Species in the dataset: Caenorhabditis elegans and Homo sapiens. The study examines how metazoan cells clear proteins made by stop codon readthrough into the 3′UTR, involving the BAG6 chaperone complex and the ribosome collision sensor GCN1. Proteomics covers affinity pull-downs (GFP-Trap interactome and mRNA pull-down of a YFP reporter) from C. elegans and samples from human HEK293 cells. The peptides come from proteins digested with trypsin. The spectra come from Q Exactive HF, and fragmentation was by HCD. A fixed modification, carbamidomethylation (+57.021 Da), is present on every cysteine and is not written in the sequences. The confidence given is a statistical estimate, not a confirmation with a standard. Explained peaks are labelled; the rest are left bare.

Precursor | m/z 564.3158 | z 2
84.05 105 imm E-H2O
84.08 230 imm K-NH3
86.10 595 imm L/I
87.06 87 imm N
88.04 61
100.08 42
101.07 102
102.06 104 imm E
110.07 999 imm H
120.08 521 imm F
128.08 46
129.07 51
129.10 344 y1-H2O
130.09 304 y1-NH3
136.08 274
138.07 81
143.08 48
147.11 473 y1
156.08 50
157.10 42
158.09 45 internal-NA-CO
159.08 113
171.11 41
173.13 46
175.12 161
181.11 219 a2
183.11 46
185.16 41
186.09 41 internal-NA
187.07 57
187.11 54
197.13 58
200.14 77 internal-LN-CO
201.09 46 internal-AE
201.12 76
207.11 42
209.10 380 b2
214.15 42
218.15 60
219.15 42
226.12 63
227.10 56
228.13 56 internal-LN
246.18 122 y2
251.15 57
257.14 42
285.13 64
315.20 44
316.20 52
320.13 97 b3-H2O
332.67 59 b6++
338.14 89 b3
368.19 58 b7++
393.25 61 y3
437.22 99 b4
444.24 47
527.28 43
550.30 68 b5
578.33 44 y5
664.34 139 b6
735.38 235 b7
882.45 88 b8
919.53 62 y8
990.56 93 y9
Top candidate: HAEVLNAFVK (0.99)
Mods: none
Elemental formula: C52H82N14O14
Mass error: +3.1 ppm
Intensity explained: 73%
Source protein: Golgi-specific brefeldin A-resistance guanine nucleotide exchange factor 1 homolog (gbf-1, G5EGS5)
Species: Caenorhabditis elegans
Precursor neutral mass: 1126.617 Da
Stretches of unproven order: none